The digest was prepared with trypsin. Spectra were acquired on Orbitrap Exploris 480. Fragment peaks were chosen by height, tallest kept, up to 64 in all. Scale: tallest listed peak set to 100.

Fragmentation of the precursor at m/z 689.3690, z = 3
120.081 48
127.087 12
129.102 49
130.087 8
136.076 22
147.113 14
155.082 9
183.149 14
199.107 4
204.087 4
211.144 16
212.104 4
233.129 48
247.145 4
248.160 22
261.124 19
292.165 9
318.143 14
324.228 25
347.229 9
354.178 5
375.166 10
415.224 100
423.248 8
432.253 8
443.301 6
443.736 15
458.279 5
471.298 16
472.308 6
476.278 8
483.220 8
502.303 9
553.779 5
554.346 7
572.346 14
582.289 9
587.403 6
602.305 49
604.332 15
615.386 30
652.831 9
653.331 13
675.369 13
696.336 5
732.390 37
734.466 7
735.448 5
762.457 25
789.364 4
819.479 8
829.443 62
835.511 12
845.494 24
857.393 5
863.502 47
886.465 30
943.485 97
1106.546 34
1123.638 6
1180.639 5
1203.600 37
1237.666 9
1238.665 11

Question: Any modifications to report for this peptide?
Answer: Modifications to report: none.

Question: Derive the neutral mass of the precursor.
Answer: Taking the proton mass 1.00728 off the m/z and then multiplying by 3 gives 2065.085 Da.

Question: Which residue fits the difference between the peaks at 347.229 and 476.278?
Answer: The residue mass of glutamate (E) is 129.043, which matches the gap of 129.049.

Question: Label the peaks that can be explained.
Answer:
147.113: y1 +K
248.160: y2 +T
347.229: y3 +V
476.278: y4 +E
604.332: y5 +Q
675.369: y6 +A
732.390: y7 +G
829.443: y8 +P
415.224: y8^2
886.465: y9 +G
443.736: y9^2
943.485: y10 +G
1106.546: y11 +Y
553.779: y11^2
1203.600: y12 +P
602.305: y12^2
652.831: y13^2 +T
292.165: b2 +KY
502.303: b4 +PI
615.386: b5 +L
762.457: b6 +F
863.502: b7 +T
432.253: b7^2
1180.639: b10 +PYG
1237.666: b11 +G
129.102: y1-H2O
130.087: y1-NH3
845.494: b7-H2O
423.248: b7-H2O^2
734.466: a6
835.511: a7
127.087: internal-GP-CO
155.082: internal-GP
183.149: internal-PI-CO
199.107: internal-TP
211.144: internal-PI
212.104: internal-GGP
233.129: internal-YP-CO
261.124: internal-YP
318.143: internal-PYG
324.228: internal-PIL
354.178: internal-PGAQ
375.166: internal-PYGG
471.298: internal-PILF
483.220: internal-PGAQE
572.346: internal-PILFT
582.289: internal-PGAQEV
120.081: Imm-F
136.076: Imm-Y
653.331: y13^2+i
1238.665: b11+i

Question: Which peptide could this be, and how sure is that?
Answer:
  KYPILFTPYGGPGAQEVTK (very strong)

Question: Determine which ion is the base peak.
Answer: m/z: 415.224 | Ion: y8^2 | Description: the last 8 residues (PGAQEVTK), charge 2+

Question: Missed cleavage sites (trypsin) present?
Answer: The peptide has 1, after K1.

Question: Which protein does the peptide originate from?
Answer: Dipeptidyl peptidase 4 (dpp4, Q2UH35, Aspergillus oryzae), residues 524 to 542.